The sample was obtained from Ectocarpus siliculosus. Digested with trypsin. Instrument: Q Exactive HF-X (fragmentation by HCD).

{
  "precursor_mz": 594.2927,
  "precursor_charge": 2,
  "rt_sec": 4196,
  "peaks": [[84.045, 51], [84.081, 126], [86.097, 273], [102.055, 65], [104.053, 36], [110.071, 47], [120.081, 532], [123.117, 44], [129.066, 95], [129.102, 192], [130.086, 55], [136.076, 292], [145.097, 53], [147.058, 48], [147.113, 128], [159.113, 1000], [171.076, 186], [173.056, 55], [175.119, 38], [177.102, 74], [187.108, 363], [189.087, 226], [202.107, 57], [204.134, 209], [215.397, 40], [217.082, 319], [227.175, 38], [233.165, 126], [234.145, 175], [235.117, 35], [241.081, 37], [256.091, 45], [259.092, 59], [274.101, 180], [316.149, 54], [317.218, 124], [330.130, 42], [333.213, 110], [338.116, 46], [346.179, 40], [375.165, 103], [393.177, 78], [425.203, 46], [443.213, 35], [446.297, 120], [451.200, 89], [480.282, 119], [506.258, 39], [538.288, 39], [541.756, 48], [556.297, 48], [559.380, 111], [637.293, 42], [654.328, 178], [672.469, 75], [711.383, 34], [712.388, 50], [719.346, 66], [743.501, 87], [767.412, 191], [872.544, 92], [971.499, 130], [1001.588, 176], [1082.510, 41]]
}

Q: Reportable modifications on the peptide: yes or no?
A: Yes, propionamide on C6.

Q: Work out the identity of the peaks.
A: y1 = 147.113, y2 = 204.134, y3 = 317.218, y4 = 480.282, y5 = 654.328, y6 = 767.412, y8 = 971.499, b2 = 217.082, b3 = 274.101, y1-H2O = 129.102, y1-NH3 = 130.086, y2-NH3 = 187.108, b3-H2O = 256.091, a2 = 189.087, DG internal = 173.056, C[Propionamide]Y internal = 338.116, LC[Propionamide]Y internal = 451.200, immonium K-NH3 = 84.081, immonium L/I = 86.097, immonium F = 120.081, immonium Y = 136.076

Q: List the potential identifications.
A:
1) TDGFLC[Propionamide]YLGK 90%

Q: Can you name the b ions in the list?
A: b2 and b3.

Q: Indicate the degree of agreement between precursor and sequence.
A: Since the calculated m/z is 594.2919, the error works out to +1.3 ppm.